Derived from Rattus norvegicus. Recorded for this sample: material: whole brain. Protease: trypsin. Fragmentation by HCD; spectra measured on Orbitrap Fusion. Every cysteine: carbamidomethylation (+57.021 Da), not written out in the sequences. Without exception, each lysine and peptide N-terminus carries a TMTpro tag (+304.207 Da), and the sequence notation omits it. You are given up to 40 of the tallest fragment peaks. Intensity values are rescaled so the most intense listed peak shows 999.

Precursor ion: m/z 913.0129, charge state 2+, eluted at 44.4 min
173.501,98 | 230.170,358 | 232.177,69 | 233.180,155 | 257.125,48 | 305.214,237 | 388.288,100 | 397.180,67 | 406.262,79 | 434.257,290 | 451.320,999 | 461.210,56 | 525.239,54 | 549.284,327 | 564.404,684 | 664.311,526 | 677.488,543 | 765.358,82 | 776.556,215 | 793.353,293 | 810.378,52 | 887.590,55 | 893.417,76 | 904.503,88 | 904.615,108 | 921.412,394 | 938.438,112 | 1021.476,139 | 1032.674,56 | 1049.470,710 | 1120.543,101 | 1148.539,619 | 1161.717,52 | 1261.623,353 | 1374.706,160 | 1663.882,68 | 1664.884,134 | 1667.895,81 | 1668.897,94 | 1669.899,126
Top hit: EDDEQQVIIK, 0.99
Calculated mass: 1824.0126 Da; Explained intensity: 82%; Cleavages seen: 9 of 9; From protein: Dmx-like 2 (Dmxl2, F1M3W5); Order taken from the database: none
Matched peaks: 451.320 = y1, 564.404 = y2, 677.488 = y3, 776.556 = y4, 904.615 = y5, 1032.674 = y6, 1161.717 = y7, 434.257 = b1, 549.284 = b2, 664.311 = b3, 793.353 = b4, 921.412 = b5, 1049.470 = b6, 1148.539 = b7, 1261.623 = b8, 1374.706 = b9, 887.590 = y5-NH3, 406.262 = a1, 765.358 = a4, 893.417 = a5, 1021.476 = a6, 1120.543 = a7, 904.503 = parent-NH3++, 257.125 = internal-QQ, 305.214 = tag ion